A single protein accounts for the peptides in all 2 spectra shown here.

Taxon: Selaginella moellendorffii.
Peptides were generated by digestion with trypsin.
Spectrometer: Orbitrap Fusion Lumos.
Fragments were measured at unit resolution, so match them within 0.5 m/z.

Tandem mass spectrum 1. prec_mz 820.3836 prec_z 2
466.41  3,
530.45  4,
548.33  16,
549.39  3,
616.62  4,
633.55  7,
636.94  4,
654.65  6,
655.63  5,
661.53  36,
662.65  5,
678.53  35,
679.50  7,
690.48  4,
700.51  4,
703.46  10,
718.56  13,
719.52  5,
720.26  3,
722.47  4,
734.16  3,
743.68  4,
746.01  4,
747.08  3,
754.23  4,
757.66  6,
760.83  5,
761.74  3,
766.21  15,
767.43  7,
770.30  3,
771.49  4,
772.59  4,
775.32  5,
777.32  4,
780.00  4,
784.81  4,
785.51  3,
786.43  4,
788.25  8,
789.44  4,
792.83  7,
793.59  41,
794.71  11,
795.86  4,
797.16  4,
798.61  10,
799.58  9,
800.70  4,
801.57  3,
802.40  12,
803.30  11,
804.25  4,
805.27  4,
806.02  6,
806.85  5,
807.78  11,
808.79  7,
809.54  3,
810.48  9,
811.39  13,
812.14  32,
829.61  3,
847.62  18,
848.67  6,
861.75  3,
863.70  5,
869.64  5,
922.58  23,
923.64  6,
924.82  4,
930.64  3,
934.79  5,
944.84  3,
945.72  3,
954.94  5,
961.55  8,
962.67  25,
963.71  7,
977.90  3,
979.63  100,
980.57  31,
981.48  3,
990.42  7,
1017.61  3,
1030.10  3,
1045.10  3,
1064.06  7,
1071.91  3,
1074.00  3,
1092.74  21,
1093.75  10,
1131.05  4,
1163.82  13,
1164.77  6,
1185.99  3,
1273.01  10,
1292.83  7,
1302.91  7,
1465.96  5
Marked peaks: 466.41 -> y3 | 678.53 -> y5 | 793.59 -> y6 | 922.58 -> y7 | 979.63 -> y8 | 1092.74 -> y9 | 1163.82 -> y10 | 1292.83 -> y11 | 703.46 -> y12^2 | 548.33 -> b5 | 661.53 -> b6 | 718.56 -> b7 | 847.62 -> b8 | 962.67 -> b9 | 1302.91 -> b12 | 1465.96 -> b13 | 961.55 -> y8-18 | 530.45 -> b5-18 | 700.51 -> b7-18 | 829.61 -> b8-18 | 633.55 -> a6 | 811.39 -> prec-18^2 | 549.39 -> b5 iso1 | 662.65 -> b6 iso1 | 679.50 -> y5 iso1 | 719.52 -> b7 iso1 | 794.71 -> y6 iso1 | 848.67 -> b8 iso1 | 923.64 -> y7 iso1 | 963.71 -> b9 iso1 | 980.57 -> y8 iso1 | 1093.75 -> y9 iso1 | 1164.77 -> y10 iso1
Rank 1: AYIEALGEDPDQYR - 0.99

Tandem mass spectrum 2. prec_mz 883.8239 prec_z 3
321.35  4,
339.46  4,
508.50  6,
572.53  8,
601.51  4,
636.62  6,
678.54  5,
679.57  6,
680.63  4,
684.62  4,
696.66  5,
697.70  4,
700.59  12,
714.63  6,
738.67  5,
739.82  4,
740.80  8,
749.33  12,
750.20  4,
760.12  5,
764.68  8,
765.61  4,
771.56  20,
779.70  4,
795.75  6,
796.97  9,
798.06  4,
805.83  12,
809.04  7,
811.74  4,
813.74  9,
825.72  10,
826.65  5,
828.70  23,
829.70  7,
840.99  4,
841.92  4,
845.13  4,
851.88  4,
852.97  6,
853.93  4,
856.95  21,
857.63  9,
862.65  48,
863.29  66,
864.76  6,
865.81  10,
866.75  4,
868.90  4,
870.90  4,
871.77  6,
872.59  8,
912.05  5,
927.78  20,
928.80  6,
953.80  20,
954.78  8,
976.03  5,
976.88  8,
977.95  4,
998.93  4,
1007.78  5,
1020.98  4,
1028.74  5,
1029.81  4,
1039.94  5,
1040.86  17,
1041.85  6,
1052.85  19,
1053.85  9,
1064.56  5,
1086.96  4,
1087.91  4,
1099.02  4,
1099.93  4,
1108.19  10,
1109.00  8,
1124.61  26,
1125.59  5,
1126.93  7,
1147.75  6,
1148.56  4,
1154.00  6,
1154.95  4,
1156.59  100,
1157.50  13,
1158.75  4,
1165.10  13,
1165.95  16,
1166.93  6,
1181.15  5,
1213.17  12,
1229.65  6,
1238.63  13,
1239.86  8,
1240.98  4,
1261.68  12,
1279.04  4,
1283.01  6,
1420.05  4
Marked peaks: 572.53 -> y4 | 700.59 -> y5 | 828.70 -> y6 | 927.78 -> y7 | 1040.86 -> y8 | 1154.00 -> y9 | 1283.01 -> y10 | 1007.78 -> y16^2 | 1156.59 -> y19^2 | 1261.68 -> y21^2 | 339.46 -> b3 | 636.62 -> b6 | 1126.93 -> b10 | 749.33 -> b13^2 | 805.83 -> b14^2 | 1039.94 -> b18^2 | 1165.10 -> b20^2 | 1238.63 -> b21^2 | 829.70 -> y6 iso1 | 928.80 -> y7 iso1 | 1041.85 -> y8 iso1 | 1154.95 -> y9 iso1
Rank 1: KPIPSIYNNVLQELLVQQHLM(+15.99)R - 0.99

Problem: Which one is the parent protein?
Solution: Uncharacterized protein (SELMODRAFT_122474, D8SQ91).

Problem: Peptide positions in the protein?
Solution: KPIPSIYNNVLQELLVQQHLMR (18-39), AYIEALGEDPDQYR (77-90).

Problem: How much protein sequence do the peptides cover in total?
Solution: 17% of the protein: 36 of 206 residues.